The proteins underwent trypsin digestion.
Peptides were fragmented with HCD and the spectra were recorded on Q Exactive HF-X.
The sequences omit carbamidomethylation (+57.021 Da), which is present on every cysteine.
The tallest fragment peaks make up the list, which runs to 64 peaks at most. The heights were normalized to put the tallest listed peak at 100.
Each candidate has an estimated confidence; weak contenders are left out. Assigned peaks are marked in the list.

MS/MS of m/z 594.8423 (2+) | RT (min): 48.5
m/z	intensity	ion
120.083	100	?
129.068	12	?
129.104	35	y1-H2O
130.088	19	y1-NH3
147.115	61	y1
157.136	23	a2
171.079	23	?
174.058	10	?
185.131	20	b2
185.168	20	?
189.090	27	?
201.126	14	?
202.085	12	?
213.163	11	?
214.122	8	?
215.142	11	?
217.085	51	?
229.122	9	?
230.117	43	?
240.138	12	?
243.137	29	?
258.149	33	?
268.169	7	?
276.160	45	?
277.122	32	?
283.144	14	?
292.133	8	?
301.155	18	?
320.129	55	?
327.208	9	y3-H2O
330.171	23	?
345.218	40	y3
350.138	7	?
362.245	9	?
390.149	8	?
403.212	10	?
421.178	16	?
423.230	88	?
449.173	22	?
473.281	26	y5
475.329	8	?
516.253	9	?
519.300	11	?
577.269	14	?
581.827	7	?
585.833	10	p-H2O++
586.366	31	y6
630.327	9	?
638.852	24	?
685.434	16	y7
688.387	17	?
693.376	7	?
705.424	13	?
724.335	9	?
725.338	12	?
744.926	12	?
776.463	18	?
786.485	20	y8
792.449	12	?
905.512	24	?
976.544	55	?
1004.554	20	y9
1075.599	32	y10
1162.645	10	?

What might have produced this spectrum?
1) IAW[Dioxidation]TVLGAPTK (prob. 90%)

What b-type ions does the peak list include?
b2.

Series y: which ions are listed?
y1, y3, y5, y6, y7, y8, y9 and y10.

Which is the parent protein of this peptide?
Aminopeptidase (ampS, A0A2X0QC18, Brochothrix thermosphacta), residues 140 to 150; it is shared, with other genes numbering 1.